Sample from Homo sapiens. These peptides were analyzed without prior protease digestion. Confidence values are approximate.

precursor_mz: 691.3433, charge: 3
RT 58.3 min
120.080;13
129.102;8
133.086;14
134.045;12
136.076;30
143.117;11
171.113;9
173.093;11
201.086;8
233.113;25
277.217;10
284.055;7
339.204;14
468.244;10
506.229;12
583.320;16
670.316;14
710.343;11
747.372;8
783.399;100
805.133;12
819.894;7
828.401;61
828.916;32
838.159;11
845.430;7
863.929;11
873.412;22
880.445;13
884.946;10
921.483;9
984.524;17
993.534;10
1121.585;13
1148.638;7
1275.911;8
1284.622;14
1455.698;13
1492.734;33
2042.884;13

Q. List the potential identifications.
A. AEPRSEIPLQEQNYLAVD
Match probability: 0.99
Next best: n/a

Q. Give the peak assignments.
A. 134.045 y1 | 136.076 imm Y | 143.117 int. AV-28 | 171.113 int. AV | 173.093 a2 | 201.086 b2 | 233.113 y2 | 339.204 int. PLQ | 468.244 int. PLQE | 583.320 int. PRSEI | 670.316 b6 | 710.343 int. PLQEQN | 783.399 b7 | 819.894 b14-17^2 | 828.401 b14^2 | 880.445 b8 | 884.946 b15^2 | 993.534 b9 | 1121.585 b10 | 1492.734 b13

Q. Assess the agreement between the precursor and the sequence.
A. A theoretical m/z of 691.3480 puts the error at -6.8 ppm.

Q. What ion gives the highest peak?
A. m/z: 783.399 | Ion: b7 | Description: the first 7 residues (AEPRSEI), charge 1+